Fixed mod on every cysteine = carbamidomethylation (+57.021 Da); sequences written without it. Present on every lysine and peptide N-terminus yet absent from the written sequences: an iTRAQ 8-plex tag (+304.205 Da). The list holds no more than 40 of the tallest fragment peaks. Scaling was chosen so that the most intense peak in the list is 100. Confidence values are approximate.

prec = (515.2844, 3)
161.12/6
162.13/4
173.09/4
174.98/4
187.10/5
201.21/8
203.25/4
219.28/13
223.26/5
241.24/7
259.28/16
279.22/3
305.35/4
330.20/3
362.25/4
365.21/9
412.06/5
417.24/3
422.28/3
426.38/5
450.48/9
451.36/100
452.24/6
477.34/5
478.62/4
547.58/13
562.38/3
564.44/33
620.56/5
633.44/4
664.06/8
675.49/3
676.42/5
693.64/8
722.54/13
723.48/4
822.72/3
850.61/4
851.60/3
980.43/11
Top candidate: GDSSAEELK
Conf.: firm
Modifications: only the fixed ones | Theoretical neutral mass: 1542.8351 Da | Intensity explained: 62% | Backbone bonds with an ion: 5 of 8 | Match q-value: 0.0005 | Measured neutral mass: 1542.831 Da | Order taken from the database: S3-A5, E7-L8
Annotated peaks: 451.36 -> y1, 564.44 -> y2 or b3, 547.58 -> b8^2, 722.54 -> b5, 980.43 -> b7 or y6, 693.64 -> y3, 452.24 -> y1 13C, 412.06 -> y4^2, 426.38 -> b6^2, 477.34 -> b2, 676.42 -> y3-NH3, 723.48 -> b5 13C, 633.44 -> b4-H2O, 362.25 -> b1, 675.49 -> y3-H2O, 822.72 -> y4

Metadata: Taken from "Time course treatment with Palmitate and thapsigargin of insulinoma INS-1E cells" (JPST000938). Sampled organism(s): Rattus rattus. Sample details: material: INS-1E insulinoma cells; strain: INS-1E. Digestion enzyme: trypsin. Instrument = LTQ Orbitrap Velos; fragmentation = CID. Low-resolution MS/MS; allow 0.5 m/z on fragment masses.